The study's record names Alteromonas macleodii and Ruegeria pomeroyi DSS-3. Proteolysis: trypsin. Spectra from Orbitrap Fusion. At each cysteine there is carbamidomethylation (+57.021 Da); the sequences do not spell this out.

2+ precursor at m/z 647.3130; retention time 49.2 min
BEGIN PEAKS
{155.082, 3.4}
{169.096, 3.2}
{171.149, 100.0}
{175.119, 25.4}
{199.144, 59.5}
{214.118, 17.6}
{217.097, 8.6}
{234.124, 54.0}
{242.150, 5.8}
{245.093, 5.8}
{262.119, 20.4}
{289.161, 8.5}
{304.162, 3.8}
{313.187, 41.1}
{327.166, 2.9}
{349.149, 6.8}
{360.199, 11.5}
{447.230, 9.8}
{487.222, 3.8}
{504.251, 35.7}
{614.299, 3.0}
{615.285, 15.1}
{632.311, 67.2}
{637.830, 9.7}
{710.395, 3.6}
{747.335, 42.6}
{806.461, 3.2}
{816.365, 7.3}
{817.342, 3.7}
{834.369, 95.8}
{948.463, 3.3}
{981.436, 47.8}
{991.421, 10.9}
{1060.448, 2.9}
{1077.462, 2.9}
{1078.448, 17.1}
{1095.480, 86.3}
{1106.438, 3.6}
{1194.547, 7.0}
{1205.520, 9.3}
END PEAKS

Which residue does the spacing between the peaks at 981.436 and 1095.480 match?
The match is asparagine (N): gap 114.044, residue mass 114.043.

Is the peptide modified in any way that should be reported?
None to report.

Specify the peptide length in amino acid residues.
Number of residues: 12.

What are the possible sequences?
VVNFSDQGSANR
Confidence: 99%

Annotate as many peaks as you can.
175.119 y1, 289.161 y2, 360.199 y3, 447.230 y4, 504.251 y5, 632.311 y6, 747.335 y7, 834.369 y8, 981.436 y9, 1095.480 y10, 1194.547 y11, 199.144 b2, 313.187 b3, 487.222 y5-NH3, 614.299 y6-H2O, 615.285 y6-NH3, 816.365 y8-H2O, 817.342 y8-NH3, 1077.462 y10-H2O, 1078.448 y10-NH3, 171.149 a2, 214.118 internal VN, 234.124 internal NF-CO, 262.119 internal NF, 349.149 internal NFS

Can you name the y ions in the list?
y1, y2, y3, y4, y5, y6, y7, y8, y9, y10 and y11.

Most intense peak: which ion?
The peak at m/z 171.149 is a2: the first 2 residues (VV), charge 1+, minus CO.

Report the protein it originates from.
Mechanosensitive ion channel family protein (SPO3437, Q5LMX5, Ruegeria pomeroyi), residues 338 to 349.